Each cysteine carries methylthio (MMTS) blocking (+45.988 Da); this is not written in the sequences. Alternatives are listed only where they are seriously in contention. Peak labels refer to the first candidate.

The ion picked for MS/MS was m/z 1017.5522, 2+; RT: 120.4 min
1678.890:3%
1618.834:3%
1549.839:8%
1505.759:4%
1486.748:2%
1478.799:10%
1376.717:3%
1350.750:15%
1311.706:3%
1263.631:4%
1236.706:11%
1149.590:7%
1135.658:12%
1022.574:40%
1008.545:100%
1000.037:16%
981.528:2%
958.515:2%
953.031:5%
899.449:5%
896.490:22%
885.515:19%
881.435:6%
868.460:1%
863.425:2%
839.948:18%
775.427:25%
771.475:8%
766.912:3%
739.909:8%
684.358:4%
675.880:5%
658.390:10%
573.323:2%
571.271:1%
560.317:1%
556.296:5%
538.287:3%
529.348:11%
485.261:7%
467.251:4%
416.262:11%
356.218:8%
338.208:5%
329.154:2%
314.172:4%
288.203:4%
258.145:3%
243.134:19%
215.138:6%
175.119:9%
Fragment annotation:
* 175.119 = y1
* 288.203 = y2
* 416.262 = y3
* 529.348 = y4
* 658.390 = y5
* 771.475 = y6
* 885.515 = y7
* 1022.574 = y8
* 1135.658 = y9
* 1236.706 = y10
* 1350.750 = y11
* 675.880 = y11^2+
* 1478.799 = y12
* 739.909 = y12^2+
* 1549.839 = y13
* 775.427 = y13^2+
* 1678.890 = y14
* 839.948 = y14^2+
* 896.490 = y15^2+
* 953.031 = y16^2+
* 243.134 = b2
* 356.218 = b3
* 485.261 = b4
* 556.296 = b5
* 684.358 = b6
* 899.449 = b8
* 1149.590 = b10
* 1263.631 = b11
* 1376.717 = b12
* 1505.759 = b13
* 1618.834 = b14
* 766.912 = y13-NH3^2+
* 338.208 = b3-H2O
* 467.251 = b4-H2O
* 538.287 = b5-H2O
* 881.435 = b8-H2O
* 215.138 = a2
* 1008.545 = parent-H2O^2+
* 314.172 = int(LEA)
Best match: ELLEAQNTIHNLEIQLR 99%
Mods: none
Chemical formula: C88H148N26O29
Calculated monoisotopic mass: 2033.0906 Da
Mass error: -0.3 ppm
Matched intensity: 92%
Cleavages seen: 16 of 16
Protein's organism: Heligmosomoides polygyrus
Precursor neutral mass: 2033.090 Da
Order not shown by the fragments: none

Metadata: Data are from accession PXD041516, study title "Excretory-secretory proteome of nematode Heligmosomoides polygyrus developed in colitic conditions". The sample analysed here came from Heligmosomoides polygyrus bakeri. The sample: material: excretory-secretory products; time: L4 stage (6 days post infection). Protein cleavage by trypsin. Instrument for these spectra: LTQ Orbitrap Elite.